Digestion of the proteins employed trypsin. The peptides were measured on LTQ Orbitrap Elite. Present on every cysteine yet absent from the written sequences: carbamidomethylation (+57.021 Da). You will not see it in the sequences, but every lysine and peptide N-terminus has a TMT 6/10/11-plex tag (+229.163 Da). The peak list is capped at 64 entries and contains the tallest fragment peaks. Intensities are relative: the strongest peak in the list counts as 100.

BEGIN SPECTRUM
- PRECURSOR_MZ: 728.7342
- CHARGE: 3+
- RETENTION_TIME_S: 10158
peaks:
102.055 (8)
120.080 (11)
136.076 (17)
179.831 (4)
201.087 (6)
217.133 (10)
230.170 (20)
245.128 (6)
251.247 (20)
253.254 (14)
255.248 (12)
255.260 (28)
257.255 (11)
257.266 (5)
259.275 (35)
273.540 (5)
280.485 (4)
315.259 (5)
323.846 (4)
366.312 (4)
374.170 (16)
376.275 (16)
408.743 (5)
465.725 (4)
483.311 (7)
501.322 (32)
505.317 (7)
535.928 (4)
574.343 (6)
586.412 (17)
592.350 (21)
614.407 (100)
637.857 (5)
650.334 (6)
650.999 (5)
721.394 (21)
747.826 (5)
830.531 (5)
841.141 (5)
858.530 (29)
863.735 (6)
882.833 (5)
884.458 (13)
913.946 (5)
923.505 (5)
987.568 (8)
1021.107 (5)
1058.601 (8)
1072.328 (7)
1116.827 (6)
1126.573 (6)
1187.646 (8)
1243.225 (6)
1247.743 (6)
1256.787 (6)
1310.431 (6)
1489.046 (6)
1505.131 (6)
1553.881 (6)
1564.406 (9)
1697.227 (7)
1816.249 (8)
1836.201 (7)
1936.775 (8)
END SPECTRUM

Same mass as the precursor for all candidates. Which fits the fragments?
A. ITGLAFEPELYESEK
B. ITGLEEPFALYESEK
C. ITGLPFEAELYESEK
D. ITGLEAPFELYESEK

Answer C: ITGLPFEAELYESEK. Count of matched b and y ions: 10 for A, 8 for B, 12 for C and 10 for D.

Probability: 99%
Labelled peaks:
376.275: y1
505.317: y2
592.350: y3
721.394: y4
884.458: y5
1126.573: y7
501.322: b3
614.407: b4
858.530: b6
987.568: b7
1058.601: b8
1187.646: b9
574.343: y3-18
483.311: b3-18
315.259: a1
586.412: a4
830.531: a6
201.087: internal-EA
217.133: internal-PF-28
245.128: internal-PF
374.170: internal-PFE
102.055: imm(E)
120.080: imm(F)
136.076: imm(Y)
230.170: tag ion